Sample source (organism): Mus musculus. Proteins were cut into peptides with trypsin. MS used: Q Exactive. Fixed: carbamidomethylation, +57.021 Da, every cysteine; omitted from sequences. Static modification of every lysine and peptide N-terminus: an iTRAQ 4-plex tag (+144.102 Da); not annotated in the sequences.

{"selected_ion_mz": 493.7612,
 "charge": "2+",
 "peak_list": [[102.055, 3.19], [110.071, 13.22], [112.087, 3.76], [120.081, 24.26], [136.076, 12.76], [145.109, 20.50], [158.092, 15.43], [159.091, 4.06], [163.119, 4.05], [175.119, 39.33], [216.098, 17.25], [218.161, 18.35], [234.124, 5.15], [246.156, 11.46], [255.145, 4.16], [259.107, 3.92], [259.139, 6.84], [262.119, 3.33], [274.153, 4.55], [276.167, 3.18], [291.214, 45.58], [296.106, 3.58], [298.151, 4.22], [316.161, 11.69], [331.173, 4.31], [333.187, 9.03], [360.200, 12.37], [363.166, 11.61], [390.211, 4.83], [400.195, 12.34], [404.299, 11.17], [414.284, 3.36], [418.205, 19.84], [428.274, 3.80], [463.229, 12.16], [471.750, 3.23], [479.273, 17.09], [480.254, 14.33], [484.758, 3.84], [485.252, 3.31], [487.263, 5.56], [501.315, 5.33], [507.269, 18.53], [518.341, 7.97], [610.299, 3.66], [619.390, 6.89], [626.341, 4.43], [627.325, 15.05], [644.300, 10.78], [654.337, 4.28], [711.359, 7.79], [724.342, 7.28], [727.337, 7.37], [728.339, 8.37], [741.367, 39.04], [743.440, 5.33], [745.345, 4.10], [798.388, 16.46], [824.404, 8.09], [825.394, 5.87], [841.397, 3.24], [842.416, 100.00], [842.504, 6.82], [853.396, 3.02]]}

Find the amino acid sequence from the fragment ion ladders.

Precursor: m/z 493.7612; charge: 2+; neutral mass: 985.508 Da.

The y series goes from the C-terminus, and its starting value is water plus a proton (19.018):
y1 175.119: +156.101 = R
y2 276.167: +101.048 = T
y3 333.187: +57.020 = G
y4 480.254: +147.067 = F
y5 627.325: +147.071 = F
y6 741.367: +114.042 = N
The whole peptide (MH+) lies 245.15 above the last y ion, matching T with the terminal +144.10

b-ion series, N-terminus onward, starting at 1.007 (a proton):
b1 246.156: +245.149 = T with the terminal +144.10
b2 360.200: +114.044 = N
b3 507.269: +147.069 = F
b4 654.337: +147.068 = F
b5 711.359: +57.022 = G
Last b ion to MH+ minus water: 257.15 = a gap, perhaps R + T

The matching peptide is TNFFGTR; 985.510 Da is its calculated mass.

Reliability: 99%
Ions assigned: 175.12: y1+; 741.37: y6+; 120.08: F immonium; 145.11: whole tag; 507.27: b3+; 218.16: a1+; 479.27: a3+; 158.09: y1-NH3+; 627.33: y5+; 480.25: y4+; 360.20: b2+; 463.23: y4-NH3+; 316.16: y3-NH3+; 246.16: b1+; 333.19: y3+; 711.36: b5+; 724.34: y6-NH3+; 259.14: y2-NH3+; 234.12: int(NF-CO); 626.34: a4+; 654.34: b4+; 484.76: parent-H2O++; 112.09: R-NH3 immonium; 610.30: y5-NH3+; 262.12: int(NF); 485.25: parent-NH3++; 276.17: y2+